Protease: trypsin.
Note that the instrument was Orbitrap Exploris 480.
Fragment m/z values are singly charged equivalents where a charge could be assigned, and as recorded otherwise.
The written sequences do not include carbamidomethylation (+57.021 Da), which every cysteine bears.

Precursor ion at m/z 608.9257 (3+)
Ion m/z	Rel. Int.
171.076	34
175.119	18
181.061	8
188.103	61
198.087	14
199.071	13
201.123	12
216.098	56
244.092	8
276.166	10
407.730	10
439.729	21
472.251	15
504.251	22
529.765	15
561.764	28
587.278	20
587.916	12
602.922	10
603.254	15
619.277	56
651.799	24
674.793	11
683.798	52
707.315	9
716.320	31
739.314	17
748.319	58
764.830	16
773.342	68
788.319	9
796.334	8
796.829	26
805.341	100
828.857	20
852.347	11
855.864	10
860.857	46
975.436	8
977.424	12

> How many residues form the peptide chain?
Residues: 15.

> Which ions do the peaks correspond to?
175.119 -> y1, 276.166 -> y2, 439.729 -> y7 2+, 504.251 -> y8 2+, 561.764 -> y9 2+, 619.277 -> y10 2+, 683.798 -> y11 2+, 748.319 -> y12 2+, 805.341 -> y13 2+, 855.864 -> y14 2+, 216.098 -> b2, 407.730 -> y7-CH4SO 2+, 472.251 -> y8-CH4SO 2+, 529.765 -> y9-CH4SO 2+, 587.278 -> y10-CH4SO 2+, 651.799 -> y11-CH4SO 2+, 674.793 -> y11-H2O 2+, 716.320 -> y12-CH4SO 2+, 739.314 -> y12-H2O 2+, 773.342 -> y13-CH4SO 2+, 796.334 -> y13-H2O 2+, 796.829 -> y13-NH3 2+, 198.087 -> b2-H2O, 199.071 -> b2-NH3, 188.103 -> a2, 602.922 -> prec-H2O 3+, 603.254 -> prec-NH3 3+, 244.092 -> int(NE)

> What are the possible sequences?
{"NTNEEDDEVREAM(+15.99)TR": "99%"}

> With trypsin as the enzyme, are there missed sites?
1 left uncut: after R10.

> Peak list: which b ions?
b2.

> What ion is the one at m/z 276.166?
For m/z 276.166, the assignment is y2: the last 2 residues (TR), charge 1+.